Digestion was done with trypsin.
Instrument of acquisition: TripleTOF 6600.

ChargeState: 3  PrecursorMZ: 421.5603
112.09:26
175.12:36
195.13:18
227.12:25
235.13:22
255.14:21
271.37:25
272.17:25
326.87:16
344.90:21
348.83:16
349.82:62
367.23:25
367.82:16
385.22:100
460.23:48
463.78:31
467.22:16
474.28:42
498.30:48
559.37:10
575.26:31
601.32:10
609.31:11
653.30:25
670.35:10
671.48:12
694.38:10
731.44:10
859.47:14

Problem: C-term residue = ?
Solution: It is arginine (R).

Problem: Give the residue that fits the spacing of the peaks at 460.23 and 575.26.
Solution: Here the gap is 115.03, a match for aspartate (D) with its residue mass of 115.03.

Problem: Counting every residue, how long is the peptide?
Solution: Its length is 11 residues.

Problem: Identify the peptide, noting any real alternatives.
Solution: LRFGLTDGMPR
Match probability: 99%
Not ruled out: -

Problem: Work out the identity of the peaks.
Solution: imm(R-NH3) 112.09, y1 175.12, y2-NH3 255.14, y2 272.17, y4 460.23, b4 474.28, y5 575.26

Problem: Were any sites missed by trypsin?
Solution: The count is 1, after R2.

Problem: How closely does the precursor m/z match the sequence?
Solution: Theoretical m/z 421.5607; mass error -0.8 ppm.

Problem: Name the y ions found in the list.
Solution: y1, y2, y4 and y5.